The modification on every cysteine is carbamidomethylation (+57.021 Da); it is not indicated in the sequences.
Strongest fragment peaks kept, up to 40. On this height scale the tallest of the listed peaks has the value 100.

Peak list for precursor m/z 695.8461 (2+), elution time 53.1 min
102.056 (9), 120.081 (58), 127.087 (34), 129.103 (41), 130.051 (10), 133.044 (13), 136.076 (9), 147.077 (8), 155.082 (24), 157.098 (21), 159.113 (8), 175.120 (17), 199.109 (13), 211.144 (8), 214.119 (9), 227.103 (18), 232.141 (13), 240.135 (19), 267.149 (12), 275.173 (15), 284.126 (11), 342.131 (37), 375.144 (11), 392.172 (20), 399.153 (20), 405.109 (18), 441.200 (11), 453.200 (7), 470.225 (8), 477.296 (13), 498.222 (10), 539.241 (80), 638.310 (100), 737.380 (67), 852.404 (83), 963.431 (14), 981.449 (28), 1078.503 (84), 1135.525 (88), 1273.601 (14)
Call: VGVGPEDVVFCGR [very strong, 99%]
Formula: C60H95N17O19S | Calculated monoisotopic mass: 1389.6711 Da | Intensity explained: 87% | Backbone bonds with an ion: 11 of 12 | Protein: Electron transfer flavoprotein alpha/beta-subunit N-terminal domain-containing protein (HMPREF9195_00089, A0AA87NU80) | Protein positions: 108-120 | Measured neutral mass: 1389.678 Da
Peak annotations: 175.120 y(1); 232.141 y(2); 392.172 y(3); 539.241 y(4); 638.310 y(5); 737.380 y(6); 852.404 y(7); 981.449 y(8); 1078.503 y(9); 1135.525 y(10); 157.098 b(2); 375.144 y(3)-NH3; 963.431 y(8)-H2O; 1273.601 y(12)-H2O; 129.103 a(2); 127.087 int(GP-CO); 155.082 int(GP); 199.109 int(PE-CO); 214.119 int(GVG); 227.103 int(PE); 284.126 int(GPE); 342.131 int(PED); 399.153 int(GPED); 441.200 int(PEDV); 102.056 immonium E; 120.081 immonium F; 133.044 immonium C(cam)

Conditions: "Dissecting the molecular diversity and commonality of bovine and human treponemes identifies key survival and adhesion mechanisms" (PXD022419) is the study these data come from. Sample details: organism: Treponema sp. T19; material: cell pellet. Digestion of the proteins employed trypsin. Instrument of acquisition: Q Exactive.